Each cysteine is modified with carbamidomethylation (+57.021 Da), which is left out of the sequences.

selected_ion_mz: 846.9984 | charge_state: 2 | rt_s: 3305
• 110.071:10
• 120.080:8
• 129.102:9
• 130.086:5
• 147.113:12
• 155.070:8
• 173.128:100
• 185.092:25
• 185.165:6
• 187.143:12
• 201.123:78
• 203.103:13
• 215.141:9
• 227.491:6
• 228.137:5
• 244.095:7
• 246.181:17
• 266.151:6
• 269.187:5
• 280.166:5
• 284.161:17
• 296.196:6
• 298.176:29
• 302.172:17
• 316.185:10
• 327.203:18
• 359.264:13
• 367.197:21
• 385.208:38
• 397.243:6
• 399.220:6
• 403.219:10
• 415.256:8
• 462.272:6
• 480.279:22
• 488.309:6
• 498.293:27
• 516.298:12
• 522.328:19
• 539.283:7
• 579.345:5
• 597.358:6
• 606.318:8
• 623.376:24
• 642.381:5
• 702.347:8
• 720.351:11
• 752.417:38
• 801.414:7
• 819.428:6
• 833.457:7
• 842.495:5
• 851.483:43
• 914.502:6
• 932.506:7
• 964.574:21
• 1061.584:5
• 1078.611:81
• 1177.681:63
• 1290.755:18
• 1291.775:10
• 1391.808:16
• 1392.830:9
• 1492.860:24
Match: TVTTLVNLVETYIVK
Match probability: 0.90
Close rivals: -
Intensity explained: 79%; Cleavages seen: 13 of 14; Protein match: BPI fold containing family A, member 2C (BSP30C, Q0PH99); Location: 202-216; Organism: Bos taurus; Measured neutral mass: 1691.982 Da; Residues whose order the peaks leave open: T1-V2
Peak labels: y1-H2O 129.10, y1-NH3 130.09, y1 147.11, a2 173.13, int(TT-H2O) 185.09, int(TL-CO) 187.14, b2 201.12, int(TT) 203.10, int(TL) 215.14, y2 246.18, b3-H2O 284.16, int(TTL-H2O) 298.18, b3 302.17, int(TTL) 316.19, int(LVN) 327.20, y3 359.26, b4-H2O 385.21, b4 403.22, int(VTTL) 415.26, a5 488.31, b5-H2O 498.29, b5 516.30, y4 522.33, b6-H2O 597.36, y5 623.38, y6 752.42, b8 842.50, y7 851.48, y8 964.57, y9-NH3 1061.58, y9 1078.61, y10 1177.68, y11 1290.76, y12 1391.81, y13 1492.86

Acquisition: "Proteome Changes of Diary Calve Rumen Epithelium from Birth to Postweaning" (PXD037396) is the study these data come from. The sample under study is from Bos taurus. Recorded for this sample: strain: Holstein; material: rumen epithelium. Enzyme used for proteolysis: trypsin. Acquisition details: instrument Q Exactive HF, fragmentation HCD.